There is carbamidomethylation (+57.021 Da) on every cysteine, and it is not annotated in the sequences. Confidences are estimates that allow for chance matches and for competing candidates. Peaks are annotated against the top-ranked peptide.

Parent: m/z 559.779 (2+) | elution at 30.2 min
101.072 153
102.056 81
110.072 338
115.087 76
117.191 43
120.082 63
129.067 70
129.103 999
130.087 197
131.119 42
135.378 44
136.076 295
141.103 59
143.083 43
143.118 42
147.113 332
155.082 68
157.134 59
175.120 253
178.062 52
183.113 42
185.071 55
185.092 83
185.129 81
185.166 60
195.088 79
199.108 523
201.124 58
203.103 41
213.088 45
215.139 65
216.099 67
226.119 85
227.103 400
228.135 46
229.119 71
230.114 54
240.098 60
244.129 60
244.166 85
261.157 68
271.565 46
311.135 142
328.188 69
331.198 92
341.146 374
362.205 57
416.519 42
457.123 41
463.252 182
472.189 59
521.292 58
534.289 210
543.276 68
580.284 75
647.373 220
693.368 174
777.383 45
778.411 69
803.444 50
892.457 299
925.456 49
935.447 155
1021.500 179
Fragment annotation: 147.113: y1; 261.157: y2; 362.205: y3; 463.252: y4; 534.289: y5; 647.373: y6; 778.411: y7; 892.457: y8; 1021.500: y9; 227.103: b2; 341.146: b3; 472.189: b4; 129.103: y1-H2O; 130.087: y1-NH3; 244.129: y2-NH3; 199.108: a2; 102.056: imm(E)
ID: PENMLATTNK
Posterior probability: 99%
Mods: none; Calculated mass: 1117.5438 Da; Matched intensity: 53%

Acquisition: Taxon: Homo sapiens. Conditions of this sample: material: bladder tissue; method: LC-MS/MS, Q Exactive HF. Which fragmentation method? HCD.